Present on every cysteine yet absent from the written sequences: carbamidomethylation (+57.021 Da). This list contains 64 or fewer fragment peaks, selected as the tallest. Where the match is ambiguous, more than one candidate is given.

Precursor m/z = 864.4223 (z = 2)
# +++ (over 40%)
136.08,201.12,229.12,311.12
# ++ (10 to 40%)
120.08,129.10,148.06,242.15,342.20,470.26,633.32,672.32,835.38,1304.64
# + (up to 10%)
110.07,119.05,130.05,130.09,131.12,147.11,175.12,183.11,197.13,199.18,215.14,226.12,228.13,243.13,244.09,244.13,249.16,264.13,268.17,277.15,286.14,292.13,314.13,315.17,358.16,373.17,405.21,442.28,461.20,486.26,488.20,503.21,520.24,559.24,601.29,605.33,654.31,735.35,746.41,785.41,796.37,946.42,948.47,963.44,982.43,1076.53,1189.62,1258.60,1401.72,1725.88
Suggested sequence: DIIQYIADKEDIYE
Certainty: secure, 99%
Close rivals: none found
Mods: none; Precursor error: -0.1 ppm; Intensity explained: 67%; Bonds covered: 10 of 13
Fragment matches: 130.05 = y1-H2O, 136.08 = immonium Y, 148.06 = y1, 201.12 = a2, 229.12 = b2, 242.15 = int(IQ), 244.13 = int(DK), 249.16 = int(YI-CO), 264.13 = int(QY-CO), 277.15 = int(YI), 292.13 = int(QY), 311.12 = y2, 315.17 = int(ADK), 342.20 = b3, 358.16 = int(EDI), 373.17 = int(DKE), 405.21 = int(IQY), 470.26 = b4, 486.26 = int(KEDI), 488.20 = int(DKED), 605.33 = a5, 633.32 = b5, 746.41 = b6, 796.37 = y6, 982.43 = y8, 1189.62 = b10, 1304.64 = b11

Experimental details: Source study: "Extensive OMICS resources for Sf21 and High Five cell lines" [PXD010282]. The study covers Spodoptera frugiperda and Trichoplusia ni. Protease used: trypsin. Fragment peaks have been charge-reduced to 1+ wherever their charge could be determined.